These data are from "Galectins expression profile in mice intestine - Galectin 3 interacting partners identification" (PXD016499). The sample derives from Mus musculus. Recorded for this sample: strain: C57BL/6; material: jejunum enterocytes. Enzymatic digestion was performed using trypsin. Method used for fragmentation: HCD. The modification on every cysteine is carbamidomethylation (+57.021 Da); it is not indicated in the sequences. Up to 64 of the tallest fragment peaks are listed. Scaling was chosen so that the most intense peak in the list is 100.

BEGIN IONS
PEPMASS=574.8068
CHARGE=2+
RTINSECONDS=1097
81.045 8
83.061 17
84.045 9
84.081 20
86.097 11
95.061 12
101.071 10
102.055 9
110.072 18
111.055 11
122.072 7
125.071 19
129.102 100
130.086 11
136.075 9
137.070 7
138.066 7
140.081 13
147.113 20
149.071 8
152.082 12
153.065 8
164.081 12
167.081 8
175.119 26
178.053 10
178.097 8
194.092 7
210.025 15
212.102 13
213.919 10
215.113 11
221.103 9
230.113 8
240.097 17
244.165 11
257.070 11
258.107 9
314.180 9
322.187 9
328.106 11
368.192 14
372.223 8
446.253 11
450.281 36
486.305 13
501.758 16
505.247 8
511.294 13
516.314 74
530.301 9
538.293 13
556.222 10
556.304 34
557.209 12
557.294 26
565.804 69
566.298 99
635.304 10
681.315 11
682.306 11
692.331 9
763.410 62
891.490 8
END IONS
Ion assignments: 129.10 y1-H2O, 566.30 prec-NH3++, 565.80 prec-H2O++, 763.41 y6, 450.28 y3, 84.08 immonium K-NH3, 147.11 y1, 240.10 b2-H2O, 501.76 b8++, 368.19 b3-H2O, 446.25 y7++, 682.31 b6-NH3, 130.09 y1-NH3, 681.32 b6-H2O, 101.07 a1, 84.05 immonium E-H2O, 102.06 immonium E, 258.11 b2, 891.49 y7, 230.11 a2
First choice: QEKPTDFRK
Estimated probability: 0.90
Error: +0.4 ppm; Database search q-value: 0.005; Neutral mass: 1147.599 Da; Stretches of unproven order: Q1-E2, P4-D6, F7-R8